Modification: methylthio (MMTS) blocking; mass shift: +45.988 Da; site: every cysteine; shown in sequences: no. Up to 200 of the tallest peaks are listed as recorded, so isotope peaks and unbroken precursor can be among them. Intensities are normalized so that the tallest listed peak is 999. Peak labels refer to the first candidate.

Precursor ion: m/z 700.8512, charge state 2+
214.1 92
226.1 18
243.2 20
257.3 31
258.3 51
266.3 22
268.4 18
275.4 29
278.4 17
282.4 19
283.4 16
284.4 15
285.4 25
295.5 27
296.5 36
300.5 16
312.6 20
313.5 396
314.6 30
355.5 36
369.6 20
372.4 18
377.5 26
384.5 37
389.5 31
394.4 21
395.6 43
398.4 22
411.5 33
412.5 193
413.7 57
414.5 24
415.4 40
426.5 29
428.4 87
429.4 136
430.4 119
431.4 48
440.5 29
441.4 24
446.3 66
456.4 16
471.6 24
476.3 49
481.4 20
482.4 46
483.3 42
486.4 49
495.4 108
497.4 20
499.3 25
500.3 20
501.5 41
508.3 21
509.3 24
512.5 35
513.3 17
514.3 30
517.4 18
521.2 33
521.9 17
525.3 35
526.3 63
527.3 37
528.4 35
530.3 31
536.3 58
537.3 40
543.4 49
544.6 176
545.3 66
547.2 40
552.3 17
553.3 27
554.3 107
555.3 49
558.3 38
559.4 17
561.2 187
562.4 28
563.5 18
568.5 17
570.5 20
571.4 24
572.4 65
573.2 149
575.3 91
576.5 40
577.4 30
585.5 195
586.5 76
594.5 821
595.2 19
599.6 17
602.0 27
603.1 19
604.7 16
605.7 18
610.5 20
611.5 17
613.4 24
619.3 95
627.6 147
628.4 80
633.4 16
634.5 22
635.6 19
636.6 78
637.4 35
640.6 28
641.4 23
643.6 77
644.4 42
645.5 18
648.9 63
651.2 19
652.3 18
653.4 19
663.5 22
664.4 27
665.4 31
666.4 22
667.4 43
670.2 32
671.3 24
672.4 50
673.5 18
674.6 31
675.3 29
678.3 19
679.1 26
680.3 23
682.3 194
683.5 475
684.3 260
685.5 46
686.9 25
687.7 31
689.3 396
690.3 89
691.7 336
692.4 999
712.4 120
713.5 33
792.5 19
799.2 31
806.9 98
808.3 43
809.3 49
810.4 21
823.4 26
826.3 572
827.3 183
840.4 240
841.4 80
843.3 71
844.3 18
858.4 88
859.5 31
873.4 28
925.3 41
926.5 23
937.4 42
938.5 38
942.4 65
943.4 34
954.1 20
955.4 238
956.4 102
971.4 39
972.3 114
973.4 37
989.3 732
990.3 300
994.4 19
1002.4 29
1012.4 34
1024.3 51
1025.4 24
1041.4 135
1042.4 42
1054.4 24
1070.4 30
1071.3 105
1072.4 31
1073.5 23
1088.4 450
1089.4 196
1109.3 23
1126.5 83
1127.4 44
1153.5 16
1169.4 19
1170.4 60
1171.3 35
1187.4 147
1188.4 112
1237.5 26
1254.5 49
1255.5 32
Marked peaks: b2 at 214.1, y8²⁺ at 495.4, b5-NH3 at 558.3, b5-NH3 13C at 559.4, y5 at 561.2, y5 13C at 562.4, b5 at 575.3, b5 13C at 576.5, y10²⁺ at 594.5, y6 at 689.3, y6 13C at 690.3, precursor-H2O²⁺ at 691.7, b6 at 712.4, b6 13C at 713.5, b7-NH3 at 823.4, y7 at 826.3, y7 13C at 827.3, b7 at 840.4, b7 13C at 841.4, b8 at 955.4, b8 13C at 956.4, y8-NH3 at 972.3, y8-NH3 13C at 973.4, y8 at 989.3, y8 13C at 990.3, b9 at 1012.4, y9-NH3 at 1071.3, y9-NH3 13C at 1072.4, y9 at 1088.4, y9 13C at 1089.4, b10 at 1126.5, b10 13C at 1127.4, y10 at 1187.4, y10 13C at 1188.4
Hits:
1. NVVVYHKN[+0.9840]GNQQ - firm
Mods: deamidation on N8 | Calculated mass: 1399.6844 Da | Error: +2.4 ppm | Intensity explained: 42% | Bonds covered: 9 of 11 | Precursor neutral mass: 1399.688 Da

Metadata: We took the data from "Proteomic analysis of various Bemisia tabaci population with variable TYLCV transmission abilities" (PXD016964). The sample comes from Bemisia tabaci. Protein cleavage by trypsin. Acquisition instrument: LTQ Orbitrap Velos. Fragment tolerance: 0.5 m/z.